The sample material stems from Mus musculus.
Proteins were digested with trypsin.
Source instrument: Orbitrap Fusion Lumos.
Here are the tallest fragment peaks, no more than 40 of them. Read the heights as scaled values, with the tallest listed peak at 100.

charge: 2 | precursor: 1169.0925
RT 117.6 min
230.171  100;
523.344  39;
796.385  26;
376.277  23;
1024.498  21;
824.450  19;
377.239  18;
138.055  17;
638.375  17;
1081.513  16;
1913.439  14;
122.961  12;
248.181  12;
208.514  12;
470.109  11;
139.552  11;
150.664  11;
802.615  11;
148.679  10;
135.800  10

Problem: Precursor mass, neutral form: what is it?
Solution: 2336.170 Da, which is the difference m/z − 1.00728 multiplied by 2.

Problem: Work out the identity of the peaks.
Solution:
ion	m/z
y1 +K(tmt)	376.277
y2 +F	523.344
y3 +D	638.375
y4 +W	824.450
b1 +(tmt)-F	377.239
b5	796.385
b7 +ID	1024.498
b8 +G	1081.513
intact tag	230.171

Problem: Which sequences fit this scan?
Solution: (tmt)-FC(cam)TTGIDGAM(ox)TIWDFK(tmt)
Certainty: very strong

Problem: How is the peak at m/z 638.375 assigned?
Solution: The peak at m/z 638.375 is y3: the last 3 residues (DFK), charge 1+.

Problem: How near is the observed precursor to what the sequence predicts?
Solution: m/z (calc) = 1169.0866; error = +5.0 ppm.

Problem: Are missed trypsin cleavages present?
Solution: None were missed.

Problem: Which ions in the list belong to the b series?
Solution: b1, b5, b7 and b8.